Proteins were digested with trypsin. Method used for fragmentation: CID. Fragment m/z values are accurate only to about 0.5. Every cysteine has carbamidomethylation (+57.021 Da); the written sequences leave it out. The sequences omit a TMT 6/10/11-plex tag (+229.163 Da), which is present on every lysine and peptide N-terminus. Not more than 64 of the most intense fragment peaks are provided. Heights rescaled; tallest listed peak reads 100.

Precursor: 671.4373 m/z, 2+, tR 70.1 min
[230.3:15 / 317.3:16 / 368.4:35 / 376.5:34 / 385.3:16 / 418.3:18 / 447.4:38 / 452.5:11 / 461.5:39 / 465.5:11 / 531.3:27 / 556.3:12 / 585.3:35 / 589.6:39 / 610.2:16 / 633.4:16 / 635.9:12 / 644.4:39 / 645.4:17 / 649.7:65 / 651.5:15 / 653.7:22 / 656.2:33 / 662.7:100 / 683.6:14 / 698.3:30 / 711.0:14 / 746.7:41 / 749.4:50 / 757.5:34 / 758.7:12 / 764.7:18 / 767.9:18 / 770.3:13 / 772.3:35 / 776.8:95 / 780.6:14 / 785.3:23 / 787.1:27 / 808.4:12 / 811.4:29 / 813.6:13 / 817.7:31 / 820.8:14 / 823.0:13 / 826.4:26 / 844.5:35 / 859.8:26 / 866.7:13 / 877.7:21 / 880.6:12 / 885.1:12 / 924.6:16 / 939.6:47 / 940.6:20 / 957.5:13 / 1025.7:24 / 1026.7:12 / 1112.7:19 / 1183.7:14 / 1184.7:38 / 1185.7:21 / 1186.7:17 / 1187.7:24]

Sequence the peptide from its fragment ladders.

The precursor's neutral mass is 1340.860 Da, given m/z 671.4373 and charge 2+.

y ladder (C-terminus first), start = water + proton (19.018):
y 385.3: +366.3 = an open gap
y 585.3: +200.0 = maybe A + E, or L/I + S, or T + V; order not shown
y 698.3: +113.0 = L/I
y 811.4: +113.1 = L/I
y 924.6: +113.2 = L/I
y 1025.7: +101.1 = T
Last y -> MH+ (whole peptide): 316.2 = S with the terminal +229.16

Reading from the N-terminal end, the b series starts at a proton (1.007):
b1 317.3: +316.3 = S with the terminal +229.16
b2 418.3: +101.0 = T
b3 531.3: +113.0 = L/I
b4 644.4: +113.1 = L/I
b5 757.5: +113.1 = L/I
b6 844.5: +87.0 = S
b7 957.5: +113.0 = L/I
Final b -> MH+ less water: 366.4 = an open gap

Sequence with mass gaps: STLLLSL(366.3 Da). L = Leu or Ile.

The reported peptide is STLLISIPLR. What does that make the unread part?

- PLR: calculated 366.238, observed 366.3
Whole peptide: calculated 1340.859 Da, measured 1340.860.

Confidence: firm
Annotation: 317.3: b1 | 385.3: y3 | 418.3: b2 | 531.3: b3 | 585.3: y5 | 644.4: b4 | 645.4: b4 M+1 | 662.7: precursor-H2O 2+ | 698.3: y6 | 757.5: b5 | 758.7: b5 M+1 | 811.4: y7 | 826.4: b6-H2O | 844.5: b6 | 924.6: y8 | 939.6: b7-H2O | 940.6: b7-H2O M+1 | 957.5: b7 | 1025.7: y9 | 1026.7: y9 M+1